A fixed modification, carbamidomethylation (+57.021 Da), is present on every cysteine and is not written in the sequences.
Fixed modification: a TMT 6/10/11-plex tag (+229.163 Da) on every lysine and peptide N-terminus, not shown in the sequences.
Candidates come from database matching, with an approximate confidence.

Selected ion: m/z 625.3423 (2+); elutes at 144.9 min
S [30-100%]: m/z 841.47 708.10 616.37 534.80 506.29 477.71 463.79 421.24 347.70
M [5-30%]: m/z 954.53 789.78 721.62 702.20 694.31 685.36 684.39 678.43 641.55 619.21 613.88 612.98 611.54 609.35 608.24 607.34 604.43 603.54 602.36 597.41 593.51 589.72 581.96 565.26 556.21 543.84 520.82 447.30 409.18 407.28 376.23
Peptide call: VVHEFIGGY
Posterior probability: 99%
Modified residues: only the fixed ones; Chemical formula: C57[13C]4H89N12[15N]O15; Calculated monoisotopic mass: 1248.6706 Da; Error: -0.4 ppm; Explained intensity: 56%; Bond coverage: 6 of 8; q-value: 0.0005; Termini: one end was not made by the enzyme
Identified fragments:
347.70  b4^2
409.18  y4
421.24  b5^2
477.71  b6^2
506.29  b7^2
534.80  b8^2
556.21  y5
565.26  b3
616.37  prec-H2O^2
694.31  b4
841.47  b5
954.53  b6

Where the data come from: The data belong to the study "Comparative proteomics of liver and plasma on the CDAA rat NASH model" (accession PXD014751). This one is from Rattus norvegicus. Conditions of this sample: strain: Han Wistar (RjHan:WI); time: 12 weeks on diet; diet: CDAA and CSAA animals mixed in one TMT plex. The digestion used trypsin. Fragment spectra were generated by CID and measured on Orbitrap Fusion Lumos. Expect fragment mass errors of up to 0.5 m/z.